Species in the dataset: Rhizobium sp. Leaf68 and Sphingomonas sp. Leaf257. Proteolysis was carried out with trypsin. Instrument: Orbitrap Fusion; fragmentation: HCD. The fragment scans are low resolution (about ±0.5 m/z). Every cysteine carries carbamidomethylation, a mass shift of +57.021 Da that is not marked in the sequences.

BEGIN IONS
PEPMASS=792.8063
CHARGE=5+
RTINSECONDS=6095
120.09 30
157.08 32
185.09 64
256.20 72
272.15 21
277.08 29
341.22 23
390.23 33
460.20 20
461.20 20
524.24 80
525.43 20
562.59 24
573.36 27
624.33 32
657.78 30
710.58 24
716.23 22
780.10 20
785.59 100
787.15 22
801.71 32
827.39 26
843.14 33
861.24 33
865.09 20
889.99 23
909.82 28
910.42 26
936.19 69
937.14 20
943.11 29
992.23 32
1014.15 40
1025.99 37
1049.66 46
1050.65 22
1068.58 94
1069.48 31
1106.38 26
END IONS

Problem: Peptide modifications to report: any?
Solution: Yes, list oxidation on M5.

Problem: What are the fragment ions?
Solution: 120.09 imm(F); 157.08 a2 or y1-H2O; 185.09 b2; 256.20 b3; 341.22 a4; 460.20 y4; 573.36 y5; 657.78 y11^2 or y18^3; 710.58 y6; 785.59 y14^2; 827.39 y23^3; 843.14 y15^2; 909.82 y25^3; 936.19 y17^2; 943.11 y26^3; 992.23 y27^3; 1014.15 y19^2; 1049.66 y9; 1050.65 y9 isotope; 1068.58 y30^3

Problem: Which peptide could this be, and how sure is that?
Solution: LAAIM[+15.9949]ELGATFVFTHDSIGVGEDGPTHQPIEHLATLR, 99%

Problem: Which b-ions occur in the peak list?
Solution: b2 and b3.

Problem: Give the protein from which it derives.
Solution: Transketolase (tkt, A0ABU5LTT5, Sphingomonas sanguinis), residues 475 to 511 (not unique: other genes encoding it, 3).

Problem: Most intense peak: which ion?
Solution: That's y14^2 at m/z 785.59, in other words the last 14 residues (GPTHQPIEHLATLR), charge 2+.